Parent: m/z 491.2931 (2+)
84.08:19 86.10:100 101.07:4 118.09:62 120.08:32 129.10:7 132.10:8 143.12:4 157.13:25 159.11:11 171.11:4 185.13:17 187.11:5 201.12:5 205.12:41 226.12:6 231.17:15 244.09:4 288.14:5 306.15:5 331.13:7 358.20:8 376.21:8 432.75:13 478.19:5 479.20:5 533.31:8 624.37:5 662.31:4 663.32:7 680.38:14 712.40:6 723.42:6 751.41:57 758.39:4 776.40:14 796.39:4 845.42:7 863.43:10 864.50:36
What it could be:
* KVFSAFALV	confident
Modified residues: none
Calculated monoisotopic mass: 980.5695 Da
Precursor mass error: +2.2 ppm
Intensity explained: 70%
Bonds covered: 4 of 8
Taxon: Homo sapiens
Order taken from the database: K1-A5
Annotation: {"y1": 118.09, "y2": 231.17, "b5": 533.31, "b6": 680.38, "b7": 751.41, "b7²⁺": 376.21, "b8": 864.50, "b8²⁺": 432.75, "a7": 723.42, "AL-CO internal": 157.13, "AL internal": 185.13, "FSA-H2O internal": 288.14, "FSA internal": 306.15, "imm(K-NH3)": 84.08, "imm(L/I)": 86.10, "imm(F)": 120.08}

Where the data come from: The sample was obtained from Homo sapiens. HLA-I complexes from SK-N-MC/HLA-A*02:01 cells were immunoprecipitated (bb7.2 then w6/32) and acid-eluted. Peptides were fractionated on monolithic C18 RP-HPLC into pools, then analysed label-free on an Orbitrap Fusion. Conditions of this sample: run type: fraction series; strain: SK-N-MC expressing HLA-A*02:01; material: cells; health: Ewing sarcoma; treatment: interferon gamma; dose: 100 IU/mL; time: 24 h; extract: HLA class I peptides (bb7.2 immunoprecipitation); fraction: 4. No digest: the peptides were measured without adding a protease. The instrument in this experiment was Orbitrap Fusion; ions were fragmented by HCD.